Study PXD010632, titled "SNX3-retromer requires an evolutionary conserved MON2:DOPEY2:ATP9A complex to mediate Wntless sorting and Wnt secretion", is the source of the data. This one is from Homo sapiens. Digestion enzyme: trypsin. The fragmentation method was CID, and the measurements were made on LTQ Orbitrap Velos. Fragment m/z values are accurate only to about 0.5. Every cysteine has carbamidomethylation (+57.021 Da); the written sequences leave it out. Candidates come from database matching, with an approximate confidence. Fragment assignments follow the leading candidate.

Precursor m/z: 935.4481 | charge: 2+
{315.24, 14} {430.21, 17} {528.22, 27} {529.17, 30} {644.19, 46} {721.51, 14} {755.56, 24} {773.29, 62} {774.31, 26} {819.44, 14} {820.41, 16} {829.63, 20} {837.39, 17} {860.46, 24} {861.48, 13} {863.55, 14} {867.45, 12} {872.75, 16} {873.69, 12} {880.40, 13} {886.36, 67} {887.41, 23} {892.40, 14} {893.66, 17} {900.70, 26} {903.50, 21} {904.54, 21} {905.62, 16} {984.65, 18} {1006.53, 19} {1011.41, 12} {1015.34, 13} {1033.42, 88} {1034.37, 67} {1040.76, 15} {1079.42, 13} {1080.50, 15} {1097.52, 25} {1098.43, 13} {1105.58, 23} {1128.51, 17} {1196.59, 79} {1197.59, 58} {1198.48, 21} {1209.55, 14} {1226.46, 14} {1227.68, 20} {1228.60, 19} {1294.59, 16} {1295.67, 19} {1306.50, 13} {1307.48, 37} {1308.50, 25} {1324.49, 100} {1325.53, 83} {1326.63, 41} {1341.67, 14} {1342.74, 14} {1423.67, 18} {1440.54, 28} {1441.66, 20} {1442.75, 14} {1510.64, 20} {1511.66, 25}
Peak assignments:
| m/z | ion |
|---|---|
| 315.24 | y2 |
| 430.21 | y3 |
| 528.22 | b5-H2O |
| 529.17 | y4 |
| 644.19 | y5 |
| 773.29 | y6 |
| 774.31 | y6 iso1 |
| 819.44 | b7-H2O |
| 820.41 | b7-NH3 or y13-H2O^2+ |
| 837.39 | b7 |
| 886.36 | y7 |
| 887.41 | y7 iso1 |
| 1033.42 | y8 |
| 1034.37 | y8 iso1 |
| 1079.42 | b9-H2O |
| 1080.50 | b9-NH3 |
| 1097.52 | b9 |
| 1098.43 | b9 iso1 |
| 1196.59 | y9 |
| 1197.59 | y9 iso1 |
| 1209.55 | b10-NH3 |
| 1226.46 | b10 |
| 1306.50 | y10-H2O |
| 1307.48 | y10-NH3 |
| 1308.50 | y10-NH3 iso1 |
| 1324.49 | y10 |
| 1325.53 | y10 iso1 |
| 1341.67 | b11 |
| 1342.74 | b11 iso1 |
| 1423.67 | y11 or b12-NH3 |
| 1440.54 | b12 |
| 1441.66 | b12 iso1 |
| 1510.64 | y12 |
Top hit: VLM(+15.99)SVQYFLEDVDCK(+8.01) (very strong)
Calculated monoisotopic mass: 1868.8780 Da; Mass error: +2.0 ppm; Intensity explained: 66%; Backbone bonds with an ion: 10 of 14; Protein: Protein kinase C delta type (PRKCD, Q05655); Location: 114-128; Taxon: Homo sapiens; Neutral mass: 1868.882 Da; Order taken from the database: V1-M3, S4-V5, C14-K15